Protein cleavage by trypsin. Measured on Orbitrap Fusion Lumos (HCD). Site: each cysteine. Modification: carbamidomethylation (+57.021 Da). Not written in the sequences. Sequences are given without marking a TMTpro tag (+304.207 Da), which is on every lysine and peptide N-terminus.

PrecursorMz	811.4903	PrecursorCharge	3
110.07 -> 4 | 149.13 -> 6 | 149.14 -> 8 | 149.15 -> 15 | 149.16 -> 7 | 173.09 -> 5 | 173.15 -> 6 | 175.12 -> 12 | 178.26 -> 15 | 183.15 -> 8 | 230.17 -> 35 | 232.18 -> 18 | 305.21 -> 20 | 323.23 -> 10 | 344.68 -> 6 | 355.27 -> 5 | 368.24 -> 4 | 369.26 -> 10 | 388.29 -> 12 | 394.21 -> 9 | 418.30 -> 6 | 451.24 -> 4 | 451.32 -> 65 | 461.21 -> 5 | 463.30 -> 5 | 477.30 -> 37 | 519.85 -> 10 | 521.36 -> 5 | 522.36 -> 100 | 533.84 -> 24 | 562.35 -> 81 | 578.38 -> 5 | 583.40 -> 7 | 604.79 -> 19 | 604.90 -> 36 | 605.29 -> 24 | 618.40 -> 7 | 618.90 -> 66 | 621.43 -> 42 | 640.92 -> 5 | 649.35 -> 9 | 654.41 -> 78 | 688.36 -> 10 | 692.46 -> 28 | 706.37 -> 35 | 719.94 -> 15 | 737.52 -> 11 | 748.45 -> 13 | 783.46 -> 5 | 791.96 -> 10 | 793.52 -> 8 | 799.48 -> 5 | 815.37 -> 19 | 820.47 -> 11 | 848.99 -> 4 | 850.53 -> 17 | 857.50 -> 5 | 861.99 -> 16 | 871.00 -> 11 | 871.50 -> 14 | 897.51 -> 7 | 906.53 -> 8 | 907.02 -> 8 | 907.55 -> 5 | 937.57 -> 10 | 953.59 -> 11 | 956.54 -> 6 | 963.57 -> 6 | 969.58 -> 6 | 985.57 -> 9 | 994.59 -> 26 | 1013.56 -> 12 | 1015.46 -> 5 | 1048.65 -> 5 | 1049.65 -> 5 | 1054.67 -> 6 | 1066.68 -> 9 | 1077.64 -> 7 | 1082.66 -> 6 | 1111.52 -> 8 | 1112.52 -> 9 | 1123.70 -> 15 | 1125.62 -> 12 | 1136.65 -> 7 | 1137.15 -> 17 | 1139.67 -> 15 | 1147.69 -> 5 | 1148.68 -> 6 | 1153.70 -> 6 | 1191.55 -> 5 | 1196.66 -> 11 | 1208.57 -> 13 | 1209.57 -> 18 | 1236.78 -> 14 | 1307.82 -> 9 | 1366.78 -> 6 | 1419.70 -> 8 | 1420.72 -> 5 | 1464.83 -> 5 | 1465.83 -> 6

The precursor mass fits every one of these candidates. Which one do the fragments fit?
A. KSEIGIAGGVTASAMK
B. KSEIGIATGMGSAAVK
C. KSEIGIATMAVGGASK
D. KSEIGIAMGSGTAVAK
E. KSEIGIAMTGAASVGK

Answer: D

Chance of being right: 0.90
Peak identities:
int(TA) 173.09
cleaved tag 305.21
b1^2 369.26
y1 451.32
b3^2 477.30
y2 522.36
b4^2 533.84
b5^2 562.35
b6^2 618.90
y3 621.43
b7^2 654.41
y4 692.46
b8^2 719.94
b1 737.52
b9^2 748.45
b10^2 791.96
y5 793.52
b11^2 820.47
y6 850.53
b12-H2O^2 861.99
b12^2 871.00
b12^2 iso1 871.50
b13-H2O^2 897.51
y7 937.57
b3 953.59
y8 994.59
b4-NH3 1049.65
b4 1066.68
b5 1123.70
y9 1125.62
y10 1196.66
b6 1236.78
b7 1307.82
y12 1366.78